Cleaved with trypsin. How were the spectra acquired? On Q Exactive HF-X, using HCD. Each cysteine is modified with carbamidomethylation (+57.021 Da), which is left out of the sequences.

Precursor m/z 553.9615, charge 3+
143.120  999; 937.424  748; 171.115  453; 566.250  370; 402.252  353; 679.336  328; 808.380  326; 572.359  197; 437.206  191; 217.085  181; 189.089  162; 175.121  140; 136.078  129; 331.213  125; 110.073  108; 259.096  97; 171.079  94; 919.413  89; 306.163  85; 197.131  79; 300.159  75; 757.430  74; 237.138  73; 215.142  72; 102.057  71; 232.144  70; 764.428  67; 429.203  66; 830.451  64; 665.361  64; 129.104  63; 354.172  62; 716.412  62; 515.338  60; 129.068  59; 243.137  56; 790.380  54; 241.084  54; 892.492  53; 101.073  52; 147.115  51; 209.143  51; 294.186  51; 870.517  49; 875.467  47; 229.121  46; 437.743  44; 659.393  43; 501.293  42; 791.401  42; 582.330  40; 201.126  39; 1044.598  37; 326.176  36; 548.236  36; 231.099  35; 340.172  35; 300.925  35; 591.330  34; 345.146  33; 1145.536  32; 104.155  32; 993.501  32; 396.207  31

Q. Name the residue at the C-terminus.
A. Arginine, written R.

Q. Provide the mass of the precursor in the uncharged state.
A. Using (m/z − 1.00728) × 3, the mass is 1658.863 Da.

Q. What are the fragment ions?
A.
y1: 175.121
y2: 232.144
y3: 331.213
y4: 402.252
y5: 515.338
y6: 572.359
y7: 659.393
y8: 716.412
y11: 1044.598
y12^2: 591.330
b2: 217.085
b11: 1145.536
y12-H2O^2: 582.330
a2: 189.089
immonium H: 110.073
immonium Y: 136.078

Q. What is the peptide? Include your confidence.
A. TDYVHTLNGSGLAVGR
Posterior probability: 99%
Probably mixed in: AVEEIEMMR/2 at m/z 554.27, with b2 171.115, b3 300.159, y2 306.163, b4 429.203, y3 437.206, y4 566.250, y5 679.336, y6 808.380, y7 937.424